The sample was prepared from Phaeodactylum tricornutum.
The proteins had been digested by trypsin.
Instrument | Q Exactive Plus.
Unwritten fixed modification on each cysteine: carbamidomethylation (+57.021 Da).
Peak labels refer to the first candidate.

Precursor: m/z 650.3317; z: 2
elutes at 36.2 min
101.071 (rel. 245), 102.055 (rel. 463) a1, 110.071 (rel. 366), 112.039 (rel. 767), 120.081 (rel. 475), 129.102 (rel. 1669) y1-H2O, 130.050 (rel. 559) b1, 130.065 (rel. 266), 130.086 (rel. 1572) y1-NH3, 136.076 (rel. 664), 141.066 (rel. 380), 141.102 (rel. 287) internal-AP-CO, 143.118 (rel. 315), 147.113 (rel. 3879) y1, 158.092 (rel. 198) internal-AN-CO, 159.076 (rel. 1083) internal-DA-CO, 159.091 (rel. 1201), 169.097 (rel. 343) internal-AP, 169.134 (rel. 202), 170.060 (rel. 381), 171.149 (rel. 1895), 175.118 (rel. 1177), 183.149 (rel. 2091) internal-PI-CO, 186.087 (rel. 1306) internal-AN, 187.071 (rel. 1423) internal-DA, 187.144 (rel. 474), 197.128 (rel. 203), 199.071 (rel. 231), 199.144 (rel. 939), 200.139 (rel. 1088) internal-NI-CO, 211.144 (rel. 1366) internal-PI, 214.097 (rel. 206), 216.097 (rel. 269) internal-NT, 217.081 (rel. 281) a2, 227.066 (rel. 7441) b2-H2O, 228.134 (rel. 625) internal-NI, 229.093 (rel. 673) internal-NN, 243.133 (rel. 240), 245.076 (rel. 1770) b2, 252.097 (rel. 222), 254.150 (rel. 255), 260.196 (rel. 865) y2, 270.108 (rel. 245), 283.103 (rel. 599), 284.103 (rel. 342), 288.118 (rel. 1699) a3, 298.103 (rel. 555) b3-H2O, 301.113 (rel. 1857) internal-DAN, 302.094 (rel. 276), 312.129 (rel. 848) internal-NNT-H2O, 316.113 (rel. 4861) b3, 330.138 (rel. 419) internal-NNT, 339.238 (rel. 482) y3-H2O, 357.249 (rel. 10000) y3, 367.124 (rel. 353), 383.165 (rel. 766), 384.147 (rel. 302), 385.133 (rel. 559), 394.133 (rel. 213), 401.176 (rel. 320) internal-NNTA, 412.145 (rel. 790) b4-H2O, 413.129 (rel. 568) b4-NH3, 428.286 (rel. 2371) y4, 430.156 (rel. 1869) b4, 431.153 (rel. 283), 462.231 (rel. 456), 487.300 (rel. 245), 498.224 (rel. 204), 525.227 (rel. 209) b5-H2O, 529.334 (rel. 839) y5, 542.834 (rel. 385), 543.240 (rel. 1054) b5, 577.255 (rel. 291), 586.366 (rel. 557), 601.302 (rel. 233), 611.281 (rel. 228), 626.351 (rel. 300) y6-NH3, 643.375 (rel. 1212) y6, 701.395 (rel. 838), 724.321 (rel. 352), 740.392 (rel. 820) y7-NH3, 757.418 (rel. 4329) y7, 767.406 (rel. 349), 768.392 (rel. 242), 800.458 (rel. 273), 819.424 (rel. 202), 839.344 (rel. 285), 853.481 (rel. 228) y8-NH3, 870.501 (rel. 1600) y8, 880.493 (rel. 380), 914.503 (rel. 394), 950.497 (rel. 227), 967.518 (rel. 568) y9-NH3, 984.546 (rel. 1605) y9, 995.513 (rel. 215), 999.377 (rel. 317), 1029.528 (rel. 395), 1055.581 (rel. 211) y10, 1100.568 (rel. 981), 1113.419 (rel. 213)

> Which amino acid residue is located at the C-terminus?
K = lysine.

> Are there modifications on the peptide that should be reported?
Yes. To be listed: acetylation on the N-terminus.

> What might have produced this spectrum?
[Acetyl]-SDANINNTAPIK - near certain
Apparently also in the isolation window: VVADNVDVNVVR, charge 2, m/z 649.86; its peaks: y1 175.118, b2 199.144, y4 487.300, y5 586.366, y6 701.395, y7 800.458, y8 914.503, y9 1029.528, y10 1100.568